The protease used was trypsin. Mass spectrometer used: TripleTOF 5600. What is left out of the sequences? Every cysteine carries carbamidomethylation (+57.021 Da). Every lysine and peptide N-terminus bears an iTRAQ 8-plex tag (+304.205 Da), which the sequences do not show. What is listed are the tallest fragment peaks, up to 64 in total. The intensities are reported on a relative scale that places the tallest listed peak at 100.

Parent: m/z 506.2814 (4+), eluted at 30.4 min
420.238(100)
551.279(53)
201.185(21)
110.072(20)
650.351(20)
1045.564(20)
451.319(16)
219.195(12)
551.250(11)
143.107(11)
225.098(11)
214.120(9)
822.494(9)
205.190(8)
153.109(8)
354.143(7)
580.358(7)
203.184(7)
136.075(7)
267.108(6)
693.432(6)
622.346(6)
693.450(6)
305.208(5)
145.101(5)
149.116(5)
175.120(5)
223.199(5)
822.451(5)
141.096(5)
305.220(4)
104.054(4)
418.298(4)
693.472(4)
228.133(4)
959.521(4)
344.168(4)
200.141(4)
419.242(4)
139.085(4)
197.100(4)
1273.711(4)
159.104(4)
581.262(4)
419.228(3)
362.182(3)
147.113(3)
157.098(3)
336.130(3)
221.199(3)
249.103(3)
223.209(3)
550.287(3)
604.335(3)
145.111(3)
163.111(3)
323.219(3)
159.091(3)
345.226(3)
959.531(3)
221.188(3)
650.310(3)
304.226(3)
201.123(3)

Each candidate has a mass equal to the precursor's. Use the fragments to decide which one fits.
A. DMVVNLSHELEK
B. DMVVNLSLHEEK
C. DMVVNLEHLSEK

Candidate A. Ion types: b and y; matched: 9 for A, 7 for B and 6 for C.

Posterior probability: 99%
Peak annotations:
m/z 104.054: M immonium
m/z 110.072: H immonium
m/z 200.141: internal NL-CO
m/z 201.123: internal LS
m/z 214.120: internal VN
m/z 225.098: internal SH
m/z 228.133: internal NL
m/z 267.108: internal HE
m/z 336.130: internal SHE-H2O
m/z 354.143: internal SHE
m/z 420.238: b1+
m/z 451.319: y1+
m/z 551.279: b2+
m/z 580.358: y2+
m/z 622.346: a3+
m/z 650.351: b3+
m/z 693.450: y3+
m/z 822.494: y4+
m/z 959.521: b6-NH3+
m/z 959.531: y5+
m/z 1045.564: b7-H2O+
m/z 1273.711: y8+